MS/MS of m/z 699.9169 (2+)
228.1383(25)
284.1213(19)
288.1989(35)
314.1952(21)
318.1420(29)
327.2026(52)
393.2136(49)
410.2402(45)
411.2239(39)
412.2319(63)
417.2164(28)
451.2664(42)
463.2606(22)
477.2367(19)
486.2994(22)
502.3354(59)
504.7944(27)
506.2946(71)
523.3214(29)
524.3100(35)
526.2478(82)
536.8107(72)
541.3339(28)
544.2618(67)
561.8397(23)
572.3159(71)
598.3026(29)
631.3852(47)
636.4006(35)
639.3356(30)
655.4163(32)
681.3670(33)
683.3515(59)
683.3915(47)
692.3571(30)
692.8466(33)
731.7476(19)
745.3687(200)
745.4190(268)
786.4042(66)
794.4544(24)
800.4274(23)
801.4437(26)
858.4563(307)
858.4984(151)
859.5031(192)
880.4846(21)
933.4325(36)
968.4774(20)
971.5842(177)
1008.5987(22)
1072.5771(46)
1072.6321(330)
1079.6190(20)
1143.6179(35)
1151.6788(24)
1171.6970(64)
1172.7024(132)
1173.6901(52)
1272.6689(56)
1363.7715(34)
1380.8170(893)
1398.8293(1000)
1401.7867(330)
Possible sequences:
- QVVTLLNELK[hydroxyisobutyryl]R | 85%
Bond coverage: 7 of 10
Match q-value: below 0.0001
Observed mass: 1397.819 Da
Ions assigned:
228.1383(25) = b2
284.1213(19) = ?
288.1989(35) = ?
314.1952(21) = ?
318.1420(29) = ?
327.2026(52) = b3
393.2136(49) = ?
410.2402(45) = b4-H2O
411.2239(39) = b4-NH3
412.2319(63) = ?
417.2164(28) = ?
451.2664(42) = ?
463.2606(22) = ?
477.2367(19) = ?
486.2994(22) = y7²⁺
502.3354(59) = y3
504.7944(27) = ?
506.2946(71) = ?
523.3214(29) = b5-H2O
524.3100(35) = b5-NH3
526.2478(82) = ?
536.8107(72) = ?
541.3339(28) = b5
544.2618(67) = ?
561.8397(23) = ?
572.3159(71) = ?
598.3026(29) = ?
631.3852(47) = y4
636.4006(35) = b6-H2O
639.3356(30) = ?
655.4163(32) = ?
681.3670(33) = ?
683.3515(59) = ?
683.3915(47) = ?
692.3571(30) = ?
692.8466(33) = ?
731.7476(19) = ?
745.3687(200) = ?
745.4190(268) = y5
786.4042(66) = ?
794.4544(24) = ?
800.4274(23) = ?
801.4437(26) = ?
858.4563(307) = ?
858.4984(151) = y6
859.5031(192) = ?
880.4846(21) = b8-NH3
933.4325(36) = ?
968.4774(20) = ?
971.5842(177) = y7
1008.5987(22) = ?
1072.5771(46) = ?
1072.6321(330) = y8
1079.6190(20) = ?
1143.6179(35) = ?
1151.6788(24) = ?
1171.6970(64) = y9
1172.7024(132) = ?
1173.6901(52) = ?
1272.6689(56) = ?
1363.7715(34) = ?
1380.8170(893) = ?
1398.8293(1000) = precursor
1401.7867(330) = ?

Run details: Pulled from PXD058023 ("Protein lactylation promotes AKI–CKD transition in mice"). Biological source: Mus musculus. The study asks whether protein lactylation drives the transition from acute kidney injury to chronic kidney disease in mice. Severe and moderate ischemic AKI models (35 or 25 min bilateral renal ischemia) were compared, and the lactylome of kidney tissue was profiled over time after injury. Conditions of this sample: material: kidney. Digestion enzyme: trypsin. MS/MS acquired on timsTOF Pro. Processing: isotope clusters collapsed and converted to charge 1; other peaks left as measured.